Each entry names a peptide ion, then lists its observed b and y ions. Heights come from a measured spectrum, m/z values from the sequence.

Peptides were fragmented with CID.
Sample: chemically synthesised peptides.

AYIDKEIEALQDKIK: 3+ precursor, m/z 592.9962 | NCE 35
235.108	7	b2
260.197	1	y2
348.192	2	b3
372.734	4	y6^2
388.292	6	y3
408.253	12	y7^2
463.219	3	b4
472.774	3	y8^2
481.745	2	b8^2
503.319	8	y4
517.264	2	b9^2
529.316	3	y9^2
631.377	14	y5
637.835	1	b11^2
657.885	12	y11^2
695.348	1	b12^2
715.398	30	y12^2
720.356	4	b6
744.461	7	y6
759.396	1	b13^2
771.940	100	y13^2
815.499	13	y7
833.440	4	b7
853.472	8	y14^2
944.541	3	y8
962.483	9	b8
1033.520	10	b9
1146.604	2	b10

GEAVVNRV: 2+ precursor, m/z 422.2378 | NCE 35
187.071	23	b2
258.108	21	b3
274.187	3	y2
293.687	3	y5^2
329.206	35	y6^2
357.177	65	b4
363.698	35	b7^2
388.230	34	y3
393.727	3	y7^2
456.245	24	b5
487.299	100	y4
570.288	3	b6
586.367	28	y5
657.404	37	y6
726.389	14	b7

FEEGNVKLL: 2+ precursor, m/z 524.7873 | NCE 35
245.186	21	y2
277.118	58	b2
373.281	31	y3
402.698	3	b7^2
406.161	14	b3
451.253	5	y8^2
459.240	31	b8^2
463.182	4	b4
472.349	11	y4
577.225	6	b5
586.392	5	y5
643.414	29	y6
676.294	23	b6
772.456	100	y7
804.389	33	b7
901.499	6	y8
917.473	33	b8